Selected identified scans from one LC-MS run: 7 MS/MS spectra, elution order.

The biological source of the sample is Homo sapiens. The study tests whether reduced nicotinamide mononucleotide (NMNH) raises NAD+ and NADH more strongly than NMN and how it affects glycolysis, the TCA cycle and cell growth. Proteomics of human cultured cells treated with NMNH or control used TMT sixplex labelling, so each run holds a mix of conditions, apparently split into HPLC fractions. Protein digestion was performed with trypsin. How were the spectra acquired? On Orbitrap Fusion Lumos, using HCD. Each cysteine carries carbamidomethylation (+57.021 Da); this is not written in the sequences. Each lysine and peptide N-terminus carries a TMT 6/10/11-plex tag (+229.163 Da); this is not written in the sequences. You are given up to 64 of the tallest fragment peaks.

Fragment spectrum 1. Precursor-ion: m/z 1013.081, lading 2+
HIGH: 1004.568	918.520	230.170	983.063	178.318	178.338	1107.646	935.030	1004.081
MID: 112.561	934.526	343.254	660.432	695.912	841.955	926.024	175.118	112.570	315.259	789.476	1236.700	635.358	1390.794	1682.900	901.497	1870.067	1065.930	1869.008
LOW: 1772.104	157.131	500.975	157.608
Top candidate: IYEKDEEKQR (confidence 0.99)
Intensity explained: 61%; Bond coverage: 6 of 9
Fragment matches:
y1: 175.12
y3: 660.43
y4: 789.48
y5: 918.52
y7: 1390.79
y7(2+): 695.91
y9: 1682.90
y9(2+): 841.96
b1: 343.25
b3: 635.36
b5: 1107.65
b6: 1236.70
b9(2+): 926.02
y5-NH3: 901.50
a1: 315.26
prec-H2O(2+): 1004.08
prec-NH3(2+): 1004.57
cleaved tag: 230.17

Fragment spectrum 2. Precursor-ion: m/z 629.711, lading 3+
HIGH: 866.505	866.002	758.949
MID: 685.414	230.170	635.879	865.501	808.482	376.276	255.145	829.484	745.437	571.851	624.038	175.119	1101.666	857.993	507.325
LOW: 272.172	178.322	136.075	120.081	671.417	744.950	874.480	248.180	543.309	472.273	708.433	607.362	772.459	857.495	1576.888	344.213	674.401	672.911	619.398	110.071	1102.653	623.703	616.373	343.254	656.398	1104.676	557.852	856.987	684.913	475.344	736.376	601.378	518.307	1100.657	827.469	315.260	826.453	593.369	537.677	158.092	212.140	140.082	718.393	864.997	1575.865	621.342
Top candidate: NQALKEAGVFVPR (confidence 0.99)
Intensity explained: 47%; Bond coverage: 12 of 12
Fragment matches:
y1: 175.12
y2: 272.17
y4: 518.31
y6: 674.40
y7: 745.44
y8: 874.48
y9(2+): 616.37
y10(2+): 672.91
y11(2+): 708.43
y12(2+): 772.46
b1: 344.21
b2: 472.27
b3: 543.31
b4: 656.40
b5(2+): 507.33
b6(2+): 571.85
b7(2+): 607.36
b8(2+): 635.88
b9(2+): 685.41
b10(2+): 758.95
b11(2+): 808.48
y1-NH3: 158.09
y2-NH3: 255.15
prec-H2O(3+): 623.70
prec-NH3(3+): 624.04
immonium F: 120.08
cleaved tag: 230.17

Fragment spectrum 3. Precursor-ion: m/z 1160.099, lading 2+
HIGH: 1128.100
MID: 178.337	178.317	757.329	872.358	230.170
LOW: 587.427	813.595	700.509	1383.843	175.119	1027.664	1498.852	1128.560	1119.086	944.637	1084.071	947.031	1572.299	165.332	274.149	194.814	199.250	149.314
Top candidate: KLLMM(+15.99)AGIDDCYTSAR (confidence 0.85); else something unlisted (confidence 0.15)
Intensity explained: 67%; Bond coverage: 7 of 15
Fragment matches:
y1: 175.12
y6: 757.33
y7: 872.36
b1: 587.43
b2: 700.51
b3: 813.60
b4: 944.64
b9-CH4SO: 1383.84
prec-CH4SO(2+): 1128.10
cleaved tag: 230.17

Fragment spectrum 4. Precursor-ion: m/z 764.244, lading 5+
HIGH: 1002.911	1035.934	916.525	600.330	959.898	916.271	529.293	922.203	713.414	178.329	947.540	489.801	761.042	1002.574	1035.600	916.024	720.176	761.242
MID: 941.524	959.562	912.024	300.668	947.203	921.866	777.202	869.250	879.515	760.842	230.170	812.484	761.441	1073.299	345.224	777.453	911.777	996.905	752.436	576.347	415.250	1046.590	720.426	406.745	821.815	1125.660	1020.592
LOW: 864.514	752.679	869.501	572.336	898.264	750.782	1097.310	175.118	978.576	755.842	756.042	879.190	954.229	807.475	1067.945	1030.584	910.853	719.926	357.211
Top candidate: GQNALVELQTQRPIALELYKDFKELGR (confidence 0.99)
Intensity explained: 71%; Bond coverage: 15 of 26
Fragment matches:
y1: 175.12
y3: 345.22
y6(2+): 489.80
y9(2+): 807.48
y10(3+): 576.35
y13(2+): 1020.59
y15(2+): 1125.66
y15(3+): 750.78
y18(3+): 879.19
y19(3+): 921.87
y20(3+): 959.56
y21(3+): 1002.57
y22(3+): 1035.60
y23(3+): 1073.30
b2: 415.25
b3: 529.29
b4: 600.33
b5: 713.41
b6: 812.48
b7: 941.52
b21(3+): 947.20
b15-H2O(2+): 916.02
b15-NH3(2+): 916.53
a4: 572.34
prec-NH3(5+): 760.84
cleaved tag: 230.17
prec-NH3(5+) iso1: 761.04
prec-NH3(5+) iso2: 761.24
prec-NH3(5+) iso3: 761.44
y19(3+) iso1: 922.20
b21(3+) iso1: 947.54
y20(3+) iso1: 959.90
y21(3+) iso1: 1002.91
y22(3+) iso1: 1035.93

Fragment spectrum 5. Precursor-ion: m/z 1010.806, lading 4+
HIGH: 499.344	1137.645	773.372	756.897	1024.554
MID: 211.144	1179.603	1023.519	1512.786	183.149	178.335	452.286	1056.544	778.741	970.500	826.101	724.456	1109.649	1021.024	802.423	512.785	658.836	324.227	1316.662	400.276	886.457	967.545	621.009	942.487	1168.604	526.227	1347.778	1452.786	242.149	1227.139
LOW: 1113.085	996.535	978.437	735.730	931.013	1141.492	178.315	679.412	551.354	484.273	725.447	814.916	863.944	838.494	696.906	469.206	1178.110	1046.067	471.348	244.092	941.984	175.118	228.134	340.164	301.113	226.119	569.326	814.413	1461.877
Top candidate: GLVPQNEGLPLLQVQLATGGVVDPVHGVHLPQAAACR (confidence 0.99)
Intensity explained: 79%; Bond coverage: 22 of 36
Fragment matches:
y1: 175.12
y7: 773.37
y8: 886.46
y9: 1023.52
y11: 1179.60
y12: 1316.66
y12(2+): 658.84
y14: 1512.79
y14(2+): 756.90
y15(2+): 814.41
y16(2+): 863.94
y18(2+): 941.98
y19(2+): 970.50
y20(2+): 1021.02
y21(2+): 1056.54
y22(2+): 1113.09
b2: 400.28
b3: 499.34
b5: 724.46
b6: 838.49
b7: 967.55
b8: 1024.55
b9: 1137.65
b11: 1347.78
y23-NH3(2+): 1168.60
a3: 471.35
a9: 1109.65
LP-CO internal: 183.15
LP internal: 211.14
PQ internal: 226.12
QV internal: 228.13
LQ internal: 242.15
NE internal: 244.09
NEG internal: 301.11
LPL internal: 324.23
PQN internal: 340.16
PLLQ internal: 452.29
PQNE internal: 469.21
PQNEG internal: 526.23
PLLQV internal: 551.35
PLLQVQ internal: 679.41
y15(2+) iso1: 814.92
y18(2+) iso1: 942.49

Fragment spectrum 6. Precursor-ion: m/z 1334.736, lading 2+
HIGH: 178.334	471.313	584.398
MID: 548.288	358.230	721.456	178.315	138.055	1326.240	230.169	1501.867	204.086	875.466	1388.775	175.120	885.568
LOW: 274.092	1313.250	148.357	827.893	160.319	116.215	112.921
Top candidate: QLLHSCTVIATNILLVDEIMR (confidence 0.90)
Intensity explained: 47%; Bond coverage: 7 of 20
Fragment matches:
y1: 175.12
y4: 548.29
y7: 875.47
b1: 358.23
b2: 471.31
b3: 584.40
b4: 721.46
prec-NH3(2+): 1326.24
cleaved tag: 230.17

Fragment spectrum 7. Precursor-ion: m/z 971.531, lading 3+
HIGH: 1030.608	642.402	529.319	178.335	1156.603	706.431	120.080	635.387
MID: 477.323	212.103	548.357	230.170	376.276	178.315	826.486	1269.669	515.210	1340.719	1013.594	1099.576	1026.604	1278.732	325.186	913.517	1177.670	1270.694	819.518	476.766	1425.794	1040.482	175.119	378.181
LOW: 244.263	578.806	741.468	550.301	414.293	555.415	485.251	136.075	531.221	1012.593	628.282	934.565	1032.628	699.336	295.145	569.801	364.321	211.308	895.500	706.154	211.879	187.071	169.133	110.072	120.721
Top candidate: ALDLPSSGEGLAFFTFPNIASATK (confidence 0.99)
Intensity explained: 73%; Bond coverage: 19 of 23
Fragment matches:
y1: 376.28
y2: 477.32
y3: 548.36
y4: 635.39
y5: 706.43
y6: 819.52
y8: 1030.61
y9: 1177.67
y10: 1278.73
y11: 1425.79
b2: 414.29
b3: 529.32
b4: 642.40
b6: 826.49
b7: 913.52
b9: 1099.58
b10: 1156.60
b11: 1269.67
b12: 1340.72
y8-H2O: 1012.59
y8-NH3: 1013.59
b7-H2O: 895.50
GE internal: 187.07
PN internal: 212.10
FF internal: 295.15
PNI internal: 325.19
PSSGEG internal: 515.21
immonium F: 120.08
cleaved tag: 230.17